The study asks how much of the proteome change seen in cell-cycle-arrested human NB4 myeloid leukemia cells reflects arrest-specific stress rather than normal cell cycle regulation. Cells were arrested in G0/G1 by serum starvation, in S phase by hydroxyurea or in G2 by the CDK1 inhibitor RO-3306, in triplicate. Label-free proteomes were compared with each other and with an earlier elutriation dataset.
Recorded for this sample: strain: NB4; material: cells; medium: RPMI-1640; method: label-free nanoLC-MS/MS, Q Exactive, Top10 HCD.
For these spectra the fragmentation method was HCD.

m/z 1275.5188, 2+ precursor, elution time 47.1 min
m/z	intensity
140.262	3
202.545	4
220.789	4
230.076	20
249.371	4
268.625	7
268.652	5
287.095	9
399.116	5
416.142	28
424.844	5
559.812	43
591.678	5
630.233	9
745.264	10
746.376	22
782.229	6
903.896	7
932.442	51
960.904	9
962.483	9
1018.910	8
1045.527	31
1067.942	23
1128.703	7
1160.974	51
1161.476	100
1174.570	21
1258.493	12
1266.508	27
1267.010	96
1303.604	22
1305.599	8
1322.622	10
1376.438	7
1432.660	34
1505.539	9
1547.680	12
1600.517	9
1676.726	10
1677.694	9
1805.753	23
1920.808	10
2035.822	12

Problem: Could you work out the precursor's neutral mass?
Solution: The m/z less the proton mass (1.00728), all multiplied by 2, is 2549.023 Da.

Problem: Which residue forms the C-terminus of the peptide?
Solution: K = lysine.

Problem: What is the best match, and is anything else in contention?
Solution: NDGEVDDEEDEEELGEEERGQK
Confidence: high

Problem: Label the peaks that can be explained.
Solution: 746.376 = y6, 932.442 = y8 +GE, 1045.527 = y9 +L, 1174.570 = y10 +E, 1303.604 = y11 +E, 1432.660 = y12 +E, 1547.680 = y13 +D, 1676.726 = y14 +E, 1805.753 = y15 +E, 1920.808 = y16 +D, 960.904 = y16^2, 2035.822 = y17 +D, 1067.942 = y18^2 +V, 1160.974 = y20^2 +GE, 230.076 = b2 +ND, 287.095 = b3 +G, 416.142 = b4 +E, 630.233 = b6 +VD, 745.264 = b7 +D, 1376.438 = b12, 399.116 = b4-NH3, 1266.508 = precursor-H2O^2, 1267.010 = precursor-NH3^2, 1161.476 = y20^2 isotope

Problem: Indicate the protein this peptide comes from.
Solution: Acidic leucine-rich nuclear phosphoprotein 32 family member A (ANP32A, P39687), residues 215 to 236.

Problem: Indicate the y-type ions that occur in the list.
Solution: y6, y8, y9, y10, y11, y12, y13, y14, y15, y16, y17, y18 and y20.

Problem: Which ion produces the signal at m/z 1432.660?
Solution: m/z 1432.660 corresponds to y12, i.e. the last 12 residues (EEELGEEERGQK), charge 1+.

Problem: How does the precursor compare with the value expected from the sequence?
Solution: Calc. m/z 1275.5153, error +2.7 ppm.